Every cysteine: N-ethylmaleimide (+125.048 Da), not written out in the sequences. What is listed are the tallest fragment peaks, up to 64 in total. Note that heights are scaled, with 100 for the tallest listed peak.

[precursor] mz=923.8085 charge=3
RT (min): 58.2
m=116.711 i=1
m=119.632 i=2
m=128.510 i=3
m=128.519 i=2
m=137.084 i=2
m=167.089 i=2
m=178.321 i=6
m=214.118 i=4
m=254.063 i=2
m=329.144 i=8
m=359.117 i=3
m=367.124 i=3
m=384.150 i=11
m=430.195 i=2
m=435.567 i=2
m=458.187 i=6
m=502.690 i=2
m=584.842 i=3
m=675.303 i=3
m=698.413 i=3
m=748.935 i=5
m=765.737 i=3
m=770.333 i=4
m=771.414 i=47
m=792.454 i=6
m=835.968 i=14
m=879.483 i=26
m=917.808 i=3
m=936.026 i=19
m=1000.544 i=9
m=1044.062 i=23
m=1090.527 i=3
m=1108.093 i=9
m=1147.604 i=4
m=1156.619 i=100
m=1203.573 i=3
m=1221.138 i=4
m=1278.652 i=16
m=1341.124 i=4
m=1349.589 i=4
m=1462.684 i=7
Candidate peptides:
1. VNDEPQSELSSSTARPPAPPGPVALPR | 0.99
Formula: C119H193N35O41
Precursor error: -2.0 ppm
Matched intensity: 71%
Residues whose order the peaks leave open: V1-N2, A14-R15, P16-R27
Explained peaks:
m=116.711 i=1 = ?
m=119.632 i=2 = ?
m=128.510 i=3 = ?
m=128.519 i=2 = ?
m=137.084 i=2 = ?
m=167.089 i=2 = ?
m=178.321 i=6 = ?
m=214.118 i=4 = b2
m=254.063 i=2 = ?
m=329.144 i=8 = b3
m=359.117 i=3 = NDE internal
m=367.124 i=3 = ?
m=384.150 i=11 = ?
m=430.195 i=2 = a4
m=435.567 i=2 = ?
m=458.187 i=6 = b4
m=502.690 i=2 = ?
m=584.842 i=3 = y12^2+
m=675.303 i=3 = ?
m=698.413 i=3 = y14^2+
m=748.935 i=5 = y15^2+
m=765.737 i=3 = ?
m=770.333 i=4 = b7
m=771.414 i=47 = ?
m=792.454 i=6 = y16^2+
m=835.968 i=14 = y17^2+
m=879.483 i=26 = y18^2+
m=917.808 i=3 = parent-H2O^3+
m=936.026 i=19 = y19^2+
m=1000.544 i=9 = y20^2+
m=1044.062 i=23 = y21^2+
m=1090.527 i=3 = ?
m=1108.093 i=9 = y22^2+
m=1147.604 i=4 = y23-H2O^2+
m=1156.619 i=100 = y23^2+
m=1203.573 i=3 = ?
m=1221.138 i=4 = y24^2+
m=1278.652 i=16 = y25^2+
m=1341.124 i=4 = ?
m=1349.589 i=4 = ?
m=1462.684 i=7 = ?

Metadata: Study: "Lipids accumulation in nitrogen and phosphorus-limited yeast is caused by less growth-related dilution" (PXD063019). The study's record names Yarrowia lipolytica and Rhodotorula toruloides. Recorded for this sample: strain: IFO0880; material: cells; method: label-free data-dependent acquisition, Orbitrap Fusion Lumos. The proteins underwent trypsin digestion. Fragmentation method: HCD.